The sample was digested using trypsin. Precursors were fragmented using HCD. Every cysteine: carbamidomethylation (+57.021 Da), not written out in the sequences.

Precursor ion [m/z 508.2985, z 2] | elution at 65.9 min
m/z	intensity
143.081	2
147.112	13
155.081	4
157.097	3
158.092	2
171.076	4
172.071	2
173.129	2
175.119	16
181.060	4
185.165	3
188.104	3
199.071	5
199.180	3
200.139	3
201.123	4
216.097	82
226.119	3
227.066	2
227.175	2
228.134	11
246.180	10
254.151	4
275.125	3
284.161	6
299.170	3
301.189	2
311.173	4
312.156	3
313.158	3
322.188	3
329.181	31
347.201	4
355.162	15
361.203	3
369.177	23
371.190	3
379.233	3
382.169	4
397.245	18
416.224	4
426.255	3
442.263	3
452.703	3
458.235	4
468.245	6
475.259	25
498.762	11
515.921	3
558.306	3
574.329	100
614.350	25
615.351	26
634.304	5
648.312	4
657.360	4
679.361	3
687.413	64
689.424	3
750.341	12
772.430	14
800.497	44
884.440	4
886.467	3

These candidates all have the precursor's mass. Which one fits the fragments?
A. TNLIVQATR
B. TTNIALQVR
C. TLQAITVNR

Candidate A, TNLIVQATR. In terms of matched b and y ions, the counts are 9 for A, 2 for B and 1 for C.

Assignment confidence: confident
Ions assigned: y1-NH3 = 158.09, y1 = 175.12, a2 = 188.10, b2-NH3 = 199.07, int(LI-CO) = 199.18, int(NL-CO) = 200.14, b2 = 216.10, int(LI) = 227.18, int(NL) = 228.13, int(VQA) = 299.17, a3 = 301.19, b3-H2O = 311.17, b3-NH3 = 312.16, b3 = 329.18, y3 = 347.20, b4 = 442.26, y4-NH3 = 458.24, y4 = 475.26, y5 = 574.33, y6 = 687.41, y7 = 800.50